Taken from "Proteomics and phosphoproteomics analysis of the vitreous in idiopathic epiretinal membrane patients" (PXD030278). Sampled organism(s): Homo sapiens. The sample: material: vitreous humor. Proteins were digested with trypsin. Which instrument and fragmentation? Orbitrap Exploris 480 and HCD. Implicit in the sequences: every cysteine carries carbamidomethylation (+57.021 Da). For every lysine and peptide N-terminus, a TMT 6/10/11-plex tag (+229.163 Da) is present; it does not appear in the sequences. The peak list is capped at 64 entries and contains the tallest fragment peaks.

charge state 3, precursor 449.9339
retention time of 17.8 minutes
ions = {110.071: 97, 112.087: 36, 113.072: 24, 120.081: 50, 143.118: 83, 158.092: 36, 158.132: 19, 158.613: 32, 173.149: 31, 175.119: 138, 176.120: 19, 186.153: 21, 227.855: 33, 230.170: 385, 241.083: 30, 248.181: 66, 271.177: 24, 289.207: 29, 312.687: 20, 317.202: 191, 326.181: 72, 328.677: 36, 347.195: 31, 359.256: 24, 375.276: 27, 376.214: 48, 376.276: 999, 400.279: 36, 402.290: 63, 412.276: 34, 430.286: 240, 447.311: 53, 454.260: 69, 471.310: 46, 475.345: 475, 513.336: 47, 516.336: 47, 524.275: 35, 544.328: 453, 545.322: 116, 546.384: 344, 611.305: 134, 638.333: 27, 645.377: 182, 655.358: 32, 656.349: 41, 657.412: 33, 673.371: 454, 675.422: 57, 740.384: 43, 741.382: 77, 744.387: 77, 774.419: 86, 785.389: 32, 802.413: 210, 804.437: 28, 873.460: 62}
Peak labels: y1 +K (376.276), y2 +V (475.345), y3 +A (546.384), y4 +E (675.422), b1 +S (317.202), b2 +L (430.286), b3 +N (544.328), b4 +E (673.371), b5 +E (802.413), y4-H2O (657.412), b2-H2O (412.276), b4-H2O (655.358), b4-NH3 (656.349), b5-NH3 (785.389), a1 (289.207), a2 (402.290), a3 (516.336), a4 (645.377), a5 (774.419), tag ion (230.170)
Candidate: SLNEEAVK, probability 99%
Chemical formula: C53[13C]8H104N12[15N]2O19; Calculated mass: 1346.7811 Da; Explained intensity: 70%; Source protein: Alpha-2-macroglobulin (A2M, P01023)